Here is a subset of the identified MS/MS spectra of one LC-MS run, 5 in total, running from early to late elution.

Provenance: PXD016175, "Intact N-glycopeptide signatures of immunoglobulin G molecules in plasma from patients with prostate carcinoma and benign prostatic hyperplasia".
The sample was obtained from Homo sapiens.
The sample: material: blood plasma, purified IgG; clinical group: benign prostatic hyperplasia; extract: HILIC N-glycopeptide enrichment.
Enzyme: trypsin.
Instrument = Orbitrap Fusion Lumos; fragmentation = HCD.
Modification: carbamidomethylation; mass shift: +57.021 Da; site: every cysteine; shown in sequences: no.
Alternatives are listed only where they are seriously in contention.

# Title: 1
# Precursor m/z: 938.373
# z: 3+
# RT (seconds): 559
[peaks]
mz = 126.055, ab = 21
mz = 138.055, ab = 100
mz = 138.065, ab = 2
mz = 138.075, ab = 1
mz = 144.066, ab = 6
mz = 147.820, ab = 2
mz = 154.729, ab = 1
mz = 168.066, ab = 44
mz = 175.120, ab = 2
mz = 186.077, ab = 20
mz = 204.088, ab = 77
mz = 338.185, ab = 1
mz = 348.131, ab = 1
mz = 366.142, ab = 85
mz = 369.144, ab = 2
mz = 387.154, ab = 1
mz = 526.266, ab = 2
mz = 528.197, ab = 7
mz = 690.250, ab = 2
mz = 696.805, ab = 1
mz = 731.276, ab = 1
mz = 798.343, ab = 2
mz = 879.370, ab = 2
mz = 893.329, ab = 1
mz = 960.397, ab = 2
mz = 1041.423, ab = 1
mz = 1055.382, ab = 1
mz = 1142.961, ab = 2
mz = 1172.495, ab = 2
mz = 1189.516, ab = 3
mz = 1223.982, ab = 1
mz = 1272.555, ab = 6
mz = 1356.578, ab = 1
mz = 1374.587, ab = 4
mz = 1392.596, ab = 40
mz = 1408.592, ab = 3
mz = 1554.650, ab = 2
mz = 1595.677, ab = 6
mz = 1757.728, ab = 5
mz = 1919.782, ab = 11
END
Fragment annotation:
HexNAc fragment 138.055
HexHexNAc 366.142
HexNAc 204.088
HexNAc-2H2O 168.066
Y1 1392.596
HexNAc-H2O 186.077
Y4 1919.782
Hex2HexNAc 528.197
HexNAc fragment 144.066
Y2 1595.677
Y3 1757.728
Y0 1189.516
Y4^2+ 960.397
b3-H2O 369.144
Y2^2+ 798.343
Y3^2+ 879.370
y1 175.120
y4 526.266
Y1^2+ 696.805
Y5^2+ 1041.423
y2 338.185
b3 387.154
Peptide candidates: {"EEQYN[Glycan:HexNAc4Hex5]STYR via the M+1 peak": 0.90}

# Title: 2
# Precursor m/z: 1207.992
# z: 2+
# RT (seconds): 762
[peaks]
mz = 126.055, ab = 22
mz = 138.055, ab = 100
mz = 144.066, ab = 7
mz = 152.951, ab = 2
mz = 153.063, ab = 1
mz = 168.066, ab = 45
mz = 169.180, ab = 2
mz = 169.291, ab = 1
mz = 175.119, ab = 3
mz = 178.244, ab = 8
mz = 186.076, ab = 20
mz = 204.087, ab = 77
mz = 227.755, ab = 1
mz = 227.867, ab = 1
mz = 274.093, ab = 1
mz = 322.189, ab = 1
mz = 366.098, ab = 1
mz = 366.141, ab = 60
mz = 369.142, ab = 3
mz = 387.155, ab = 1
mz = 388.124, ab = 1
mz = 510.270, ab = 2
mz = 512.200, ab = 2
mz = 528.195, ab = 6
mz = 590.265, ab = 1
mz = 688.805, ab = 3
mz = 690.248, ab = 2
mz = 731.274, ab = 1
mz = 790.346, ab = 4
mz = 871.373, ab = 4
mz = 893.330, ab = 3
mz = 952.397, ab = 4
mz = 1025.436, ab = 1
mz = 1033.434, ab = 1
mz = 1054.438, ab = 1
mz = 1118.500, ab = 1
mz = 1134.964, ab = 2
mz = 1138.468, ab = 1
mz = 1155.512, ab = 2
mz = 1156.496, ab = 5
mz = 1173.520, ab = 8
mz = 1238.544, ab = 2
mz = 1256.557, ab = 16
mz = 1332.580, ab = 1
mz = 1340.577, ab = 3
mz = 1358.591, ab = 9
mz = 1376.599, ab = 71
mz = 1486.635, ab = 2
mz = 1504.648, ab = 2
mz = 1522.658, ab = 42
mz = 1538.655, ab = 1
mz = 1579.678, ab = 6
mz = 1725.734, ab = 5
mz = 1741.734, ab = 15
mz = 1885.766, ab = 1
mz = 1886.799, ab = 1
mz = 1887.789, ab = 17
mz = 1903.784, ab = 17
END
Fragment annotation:
HexNAc fragment 138.055
HexNAc 204.087
Y1 1376.599
HexHexNAc 366.141
HexNAc-2H2O 168.066
Y1+Fuc 1522.658
HexNAc-H2O 186.076
Y4 1903.784
Y3 1741.734
Y0 1173.520
HexNAc fragment 144.066
Hex2HexNAc 528.195
Y2 1579.678
Y2+Fuc 1725.734
Y3^2+ 871.373
Y2^2+ 790.346
Y4^2+ 952.397
Y1^2+ 688.805
b3-H2O 369.142
y1 175.119
y4 510.270
HexHexNAcFuc 512.200
b3 387.155
Y5^2+ 1033.434
y2 322.189
Peptide candidates: {"EEQYN[Glycan:HexNAc3Hex3Fuc1]STFR": 0.90}

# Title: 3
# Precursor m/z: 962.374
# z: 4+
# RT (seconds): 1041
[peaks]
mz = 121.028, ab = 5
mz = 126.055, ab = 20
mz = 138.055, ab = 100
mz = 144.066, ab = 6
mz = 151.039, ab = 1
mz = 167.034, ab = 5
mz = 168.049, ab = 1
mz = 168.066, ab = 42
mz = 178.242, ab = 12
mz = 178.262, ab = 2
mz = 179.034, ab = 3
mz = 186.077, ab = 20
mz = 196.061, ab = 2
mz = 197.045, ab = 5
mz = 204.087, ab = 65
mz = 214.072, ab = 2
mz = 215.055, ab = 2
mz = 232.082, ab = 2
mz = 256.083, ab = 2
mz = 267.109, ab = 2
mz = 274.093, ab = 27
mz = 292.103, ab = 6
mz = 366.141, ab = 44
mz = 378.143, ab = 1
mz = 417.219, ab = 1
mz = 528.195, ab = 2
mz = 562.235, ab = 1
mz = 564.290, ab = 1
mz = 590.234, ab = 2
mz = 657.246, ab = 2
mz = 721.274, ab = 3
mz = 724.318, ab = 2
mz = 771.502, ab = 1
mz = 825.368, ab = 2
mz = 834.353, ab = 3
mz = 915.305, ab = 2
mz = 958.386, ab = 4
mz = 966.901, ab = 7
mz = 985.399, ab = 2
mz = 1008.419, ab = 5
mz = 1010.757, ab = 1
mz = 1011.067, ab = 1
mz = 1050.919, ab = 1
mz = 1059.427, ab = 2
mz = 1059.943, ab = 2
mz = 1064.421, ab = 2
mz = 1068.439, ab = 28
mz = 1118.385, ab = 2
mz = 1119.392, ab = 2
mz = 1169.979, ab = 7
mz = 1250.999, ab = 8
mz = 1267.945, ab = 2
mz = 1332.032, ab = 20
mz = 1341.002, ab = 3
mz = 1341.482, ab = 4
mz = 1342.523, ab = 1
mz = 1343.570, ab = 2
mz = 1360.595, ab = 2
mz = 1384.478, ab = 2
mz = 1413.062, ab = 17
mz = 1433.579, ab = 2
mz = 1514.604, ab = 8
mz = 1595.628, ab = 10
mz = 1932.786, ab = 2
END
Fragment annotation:
HexNAc fragment 138.055
HexNAc 204.087
HexHexNAc 366.141
HexNAc-2H2O 168.066
Y1^2+ 1068.439
NeuAc-H2O 274.093
HexNAc-H2O 186.077
Y4^2+ 1332.032
Y5^2+ 1413.062
Y3^2+ 1250.999
Y2^2+ 1169.979
Y0^2+ 966.901
NeuAc 292.103
HexNAc fragment 144.066
b6 721.274
b7 834.353
y8 985.399
Hex2HexNAc 528.195
b2 267.109
Y0 1932.786
b5 590.234
y6 724.318
y7 825.368
y11 1343.570
b3-H2O 378.143
y5 564.290
a5 562.235
y4 417.219
Peptide candidates: {"HEEGHMLN[Glycan:HexNAc4Hex5NeuAc1]CTCFGQGR": 0.90}

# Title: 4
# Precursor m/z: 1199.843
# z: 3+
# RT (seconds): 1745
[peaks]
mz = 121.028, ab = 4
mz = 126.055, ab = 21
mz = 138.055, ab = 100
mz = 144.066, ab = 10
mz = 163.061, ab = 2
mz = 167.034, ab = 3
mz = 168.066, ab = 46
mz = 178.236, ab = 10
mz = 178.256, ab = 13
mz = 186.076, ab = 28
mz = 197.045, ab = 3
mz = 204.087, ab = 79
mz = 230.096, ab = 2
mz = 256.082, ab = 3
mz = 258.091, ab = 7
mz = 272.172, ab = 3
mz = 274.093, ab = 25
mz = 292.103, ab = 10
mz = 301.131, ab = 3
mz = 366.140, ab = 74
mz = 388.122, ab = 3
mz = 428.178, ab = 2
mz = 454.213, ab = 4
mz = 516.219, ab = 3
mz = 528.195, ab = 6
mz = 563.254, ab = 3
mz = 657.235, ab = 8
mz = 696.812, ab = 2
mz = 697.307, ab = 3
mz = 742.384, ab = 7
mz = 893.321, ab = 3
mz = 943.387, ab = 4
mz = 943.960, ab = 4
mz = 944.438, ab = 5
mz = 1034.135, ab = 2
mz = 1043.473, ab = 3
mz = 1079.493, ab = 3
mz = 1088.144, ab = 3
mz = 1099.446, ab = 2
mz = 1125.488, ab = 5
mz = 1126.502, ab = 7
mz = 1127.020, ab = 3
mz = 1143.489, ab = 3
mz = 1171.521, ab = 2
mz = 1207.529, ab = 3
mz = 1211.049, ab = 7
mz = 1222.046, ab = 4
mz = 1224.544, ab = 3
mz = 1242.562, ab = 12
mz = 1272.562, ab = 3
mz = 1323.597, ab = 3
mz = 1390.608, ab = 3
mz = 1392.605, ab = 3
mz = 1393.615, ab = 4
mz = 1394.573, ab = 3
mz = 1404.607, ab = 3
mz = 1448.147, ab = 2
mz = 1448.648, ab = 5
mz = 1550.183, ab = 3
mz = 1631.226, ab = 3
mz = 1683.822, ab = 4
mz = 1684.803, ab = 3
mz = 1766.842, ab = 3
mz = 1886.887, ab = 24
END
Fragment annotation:
HexNAc fragment 138.055
HexNAc 204.087
HexHexNAc 366.140
HexNAc-2H2O 168.066
HexNAc-H2O 186.076
NeuAc-H2O 274.093
Y1 1886.887
HexNAc fragment 144.066
NeuAc 292.103
HexHexNAcNeuAc 657.235
y5 742.384
Hex2HexNAc 528.195
Y1^2+ 943.960
Y0 1683.822
y10 1272.562
y8 1043.473
Y4^2+ 1207.529
y9 1171.521
Peptide candidates: {"LAN[Glycan:HexNAc4Hex5NeuAc1]LTQGEDQYYLR": 0.90}

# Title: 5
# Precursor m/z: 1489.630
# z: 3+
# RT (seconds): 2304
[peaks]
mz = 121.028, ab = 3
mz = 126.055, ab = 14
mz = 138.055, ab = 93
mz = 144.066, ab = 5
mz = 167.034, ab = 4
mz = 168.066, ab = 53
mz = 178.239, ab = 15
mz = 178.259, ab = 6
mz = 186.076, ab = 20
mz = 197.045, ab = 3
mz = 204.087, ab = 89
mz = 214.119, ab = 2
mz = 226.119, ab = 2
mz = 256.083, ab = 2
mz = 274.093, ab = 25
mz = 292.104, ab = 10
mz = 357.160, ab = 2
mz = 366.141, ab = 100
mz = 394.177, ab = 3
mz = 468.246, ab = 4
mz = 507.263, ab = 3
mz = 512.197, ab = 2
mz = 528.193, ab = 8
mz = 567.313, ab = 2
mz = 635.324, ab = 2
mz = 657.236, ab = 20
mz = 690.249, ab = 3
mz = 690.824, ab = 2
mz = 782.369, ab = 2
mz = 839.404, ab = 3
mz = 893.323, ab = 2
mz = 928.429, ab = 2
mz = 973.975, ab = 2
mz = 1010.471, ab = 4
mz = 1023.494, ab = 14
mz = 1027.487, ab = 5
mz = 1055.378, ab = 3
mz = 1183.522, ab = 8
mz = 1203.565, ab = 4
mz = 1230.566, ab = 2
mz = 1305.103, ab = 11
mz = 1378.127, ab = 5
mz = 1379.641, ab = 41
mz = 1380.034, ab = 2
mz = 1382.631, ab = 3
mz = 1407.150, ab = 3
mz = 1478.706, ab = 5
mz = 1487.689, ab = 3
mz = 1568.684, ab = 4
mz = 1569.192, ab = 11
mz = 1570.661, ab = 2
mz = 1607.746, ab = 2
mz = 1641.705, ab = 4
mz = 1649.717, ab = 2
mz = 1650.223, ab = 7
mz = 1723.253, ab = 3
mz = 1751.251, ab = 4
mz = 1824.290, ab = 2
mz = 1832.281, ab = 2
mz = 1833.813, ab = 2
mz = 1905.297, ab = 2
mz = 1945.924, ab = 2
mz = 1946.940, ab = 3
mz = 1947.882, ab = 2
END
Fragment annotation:
HexHexNAc 366.141
HexNAc fragment 138.055
HexNAc 204.087
HexNAc-2H2O 168.066
y12 1379.641
NeuAc-H2O 274.093
HexHexNAcNeuAc 657.236
HexNAc-H2O 186.076
y9 1023.494
Y1^2+ 1305.103
Y4^2+ M+1 1569.192
NeuAc 292.104
Hex2HexNAc 528.193
y10 1183.522
Y5^2+ M+1 1650.223
y13 1478.706
b9 1027.487
Y1+Fuc^2+ 1378.127
HexNAc fragment 144.066
PQLE internal 468.246
Y0^2+ 1203.565
Y4^2+ 1568.684
b9-NH3 1010.471
Y3^2+ 1487.689
y7 839.404
y4 507.263
y17 M+1 1946.940
y3 394.177
PQ internal 226.119
y14 1607.746
Y5^2+ 1649.717
HexHexNAcFuc 512.197
PQLEV internal 567.313
y5 635.324
b8 928.429
PVC internal 357.160
y17 1945.924
b2 214.119
Peptide candidates: {"N[Glycan:HexNAc4Hex5Fuc1NeuAc1]VSCPQLEVPVCPSGFQLSCK via the M+1 peak": 0.90}